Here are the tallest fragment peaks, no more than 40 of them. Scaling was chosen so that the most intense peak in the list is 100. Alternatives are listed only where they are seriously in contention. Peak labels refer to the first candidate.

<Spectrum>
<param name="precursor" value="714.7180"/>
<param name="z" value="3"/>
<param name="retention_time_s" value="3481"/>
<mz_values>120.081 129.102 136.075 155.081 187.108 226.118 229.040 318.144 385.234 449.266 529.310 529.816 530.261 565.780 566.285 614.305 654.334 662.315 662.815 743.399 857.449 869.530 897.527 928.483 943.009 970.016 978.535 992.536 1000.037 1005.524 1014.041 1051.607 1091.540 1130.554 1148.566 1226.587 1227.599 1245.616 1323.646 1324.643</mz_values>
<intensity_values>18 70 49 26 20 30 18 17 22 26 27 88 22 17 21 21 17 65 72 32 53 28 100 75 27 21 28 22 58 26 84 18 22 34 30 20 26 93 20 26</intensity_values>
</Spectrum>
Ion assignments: y2 +AP 187.108; y7 743.399; y8 +N 857.449; y9 +A 928.483; y10 +Y 1091.540; y11 +G 1148.566; y12 +P 1245.616; b6²⁺ 385.234; b7 +Q 897.527; b7²⁺ 449.266; b9 +PG 1051.607; b16²⁺ 943.009; b17²⁺ +A 978.535; b18²⁺ +A 1014.041; y11-H2O 1130.554; y11-H2O²⁺ 565.780; y11-NH3²⁺ 566.285; y12-H2O 1227.599; y12-H2O²⁺ 614.305; b17-NH3²⁺ 970.016; b18-NH3²⁺ 1005.524; a7 869.530; internal-PG 155.081; internal-QP 226.118; internal-PGY 318.144; Y immonium 136.075
First choice: [Carbamyl]-KVRIQTQPGYANTLRDAAP (outside chance)
Measured neutral mass: 2141.132 Da

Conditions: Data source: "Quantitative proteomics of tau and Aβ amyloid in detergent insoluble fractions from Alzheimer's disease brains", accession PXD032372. Sample species: Homo sapiens. Sample details: material: frontal cortex; clinical group: Alzheimer's disease. enzyme=Lys-N. Note that the data were acquired on Orbitrap Eclipse with HCD fragmentation.